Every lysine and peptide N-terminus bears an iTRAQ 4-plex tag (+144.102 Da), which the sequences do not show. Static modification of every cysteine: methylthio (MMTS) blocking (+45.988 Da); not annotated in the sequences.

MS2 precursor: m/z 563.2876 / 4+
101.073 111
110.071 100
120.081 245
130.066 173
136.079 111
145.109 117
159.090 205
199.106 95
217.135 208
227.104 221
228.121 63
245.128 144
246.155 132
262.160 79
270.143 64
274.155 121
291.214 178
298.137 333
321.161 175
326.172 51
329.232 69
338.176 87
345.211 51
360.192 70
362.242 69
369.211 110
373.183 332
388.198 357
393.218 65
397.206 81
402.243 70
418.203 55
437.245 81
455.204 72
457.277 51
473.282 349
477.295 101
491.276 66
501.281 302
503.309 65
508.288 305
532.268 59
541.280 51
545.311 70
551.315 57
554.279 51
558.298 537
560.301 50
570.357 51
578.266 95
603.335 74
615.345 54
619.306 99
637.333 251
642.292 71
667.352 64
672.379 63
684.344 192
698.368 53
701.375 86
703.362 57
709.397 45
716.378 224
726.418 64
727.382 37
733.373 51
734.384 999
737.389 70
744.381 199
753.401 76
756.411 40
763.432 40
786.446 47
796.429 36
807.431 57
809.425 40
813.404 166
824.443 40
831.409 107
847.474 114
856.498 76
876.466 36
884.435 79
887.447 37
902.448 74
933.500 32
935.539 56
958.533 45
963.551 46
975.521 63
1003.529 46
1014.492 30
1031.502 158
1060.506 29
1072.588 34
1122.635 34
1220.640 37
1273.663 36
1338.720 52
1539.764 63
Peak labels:
ion	m/z
y2+ +YR	338.18
y3+ +V	437.25
y4+ +A	508.29
y5+ +E	637.33
y6+ +P	734.38
y7+ +I	847.47
y8+ +Q	975.52
b1+ +E	274.16
b2+ +N	388.20
b3+ +L	501.28
b4+ +G	558.30
b5+ +W	744.38
b6+ +S	831.41
b7+ +A	902.45
b8+ +E	1031.50
y2-NH3+	321.16
y6-H2O+	716.38
y12-H2O++	701.38
b4-NH3+	541.28
b6-H2O+	813.40
b7-H2O+	884.44
a1+	246.16
a3+	473.28
internal EP-CO	199.11
internal PF-CO	217.14
internal EP	227.10
internal PF	245.13
internal PEAV	397.21
imm(F)	120.08
imm(Y)	136.08
imm(W)	159.09
tag ion	145.11
Suggested sequence: ENLGWSAEPFQIPEAVYR (99%)
Mods: only the fixed ones | Molecular formula: C101[13C]3H152N25[15N]O30 | Monoisotopic mass: 2249.1239 Da | Error: -1.1 ppm | Intensity explained: 57% | Bonds covered: 15 of 17

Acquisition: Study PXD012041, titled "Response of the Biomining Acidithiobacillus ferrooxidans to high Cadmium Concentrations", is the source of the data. The origin of the sample is Acidithiobacillus ferrooxidans ATCC 53993. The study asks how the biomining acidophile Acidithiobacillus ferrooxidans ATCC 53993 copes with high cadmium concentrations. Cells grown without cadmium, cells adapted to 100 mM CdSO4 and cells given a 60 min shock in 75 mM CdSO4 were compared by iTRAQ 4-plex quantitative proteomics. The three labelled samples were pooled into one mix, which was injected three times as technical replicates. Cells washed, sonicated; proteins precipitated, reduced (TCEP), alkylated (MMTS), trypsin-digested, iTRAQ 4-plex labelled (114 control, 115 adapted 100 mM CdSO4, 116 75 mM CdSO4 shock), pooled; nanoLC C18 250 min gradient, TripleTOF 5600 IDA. Recorded for this sample: strain: ATCC 53993; material: cells; itraq mix: control (114), adapted to 100 mM CdSO4 (115), 60 min shock in 75 mM CdSO4 (116). Enzymatic digestion was performed using trypsin. MS/MS acquired on TripleTOF 5600.